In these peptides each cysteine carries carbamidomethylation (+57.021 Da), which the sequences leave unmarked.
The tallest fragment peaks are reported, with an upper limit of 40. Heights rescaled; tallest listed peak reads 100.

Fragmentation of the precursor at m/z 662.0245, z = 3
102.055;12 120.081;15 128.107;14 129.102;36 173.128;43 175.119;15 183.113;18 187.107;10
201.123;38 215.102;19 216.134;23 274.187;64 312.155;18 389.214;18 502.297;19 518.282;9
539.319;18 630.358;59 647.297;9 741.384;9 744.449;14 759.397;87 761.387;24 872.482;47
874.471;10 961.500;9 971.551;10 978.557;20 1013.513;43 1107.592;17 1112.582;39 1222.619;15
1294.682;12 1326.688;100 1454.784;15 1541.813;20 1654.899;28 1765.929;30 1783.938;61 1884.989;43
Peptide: VTELSKPEEVIEQIDVR
Posterior probability: 0.99
PTMs: none
Calculated monoisotopic mass: 1983.0524 Da
Precursor error: -0.4 ppm
Matched intensity: 80%
Bonds covered: 14 of 16
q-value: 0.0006
Precursor neutral mass: 1983.052 Da
Order taken from the database: P7-E9
Fragment ions:
102.055;12[imm. E] 120.081;15[n/a] 128.107;14[n/a] 129.102;36[n/a] 173.128;43[a2] 175.119;15[y1] 183.113;18[b2-H2O] 187.107;10[internal-DV-CO]
201.123;38[b2] 215.102;19[internal-DV] 216.134;23[internal-SK] 274.187;64[y2] 312.155;18[b3-H2O] 389.214;18[y3] 502.297;19[y4] 518.282;9[n/a]
539.319;18[n/a] 630.358;59[y5] 647.297;9[n/a] 741.384;9[y6-H2O] 744.449;14[n/a] 759.397;87[y6] 761.387;24[n/a] 872.482;47[y7]
874.471;10[n/a] 961.500;9[n/a] 971.551;10[y8] 978.557;20[n/a] 1013.513;43[b9] 1107.592;17[n/a] 1112.582;39[b10] 1222.619;15[n/a]
1294.682;12[n/a] 1326.688;100[y11] 1454.784;15[y12] 1541.813;20[y13] 1654.899;28[y14] 1765.929;30[y15-H2O] 1783.938;61[y15] 1884.989;43[y16]

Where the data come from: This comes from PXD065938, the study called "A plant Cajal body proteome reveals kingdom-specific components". The sample comes from Nicotiana benthamiana. Experimental condition: material: leaf nuclear fractions and isolated Cajal bodies; extract: fluorescence-activated sorted nuclei and particles, crosslink reversed; method: label-free, Orbitrap Exploris 480, top20 HCD; pooled peak list. Proteolysis: trypsin. Fragments with a clear isotope pattern were recalculated as singly charged ions.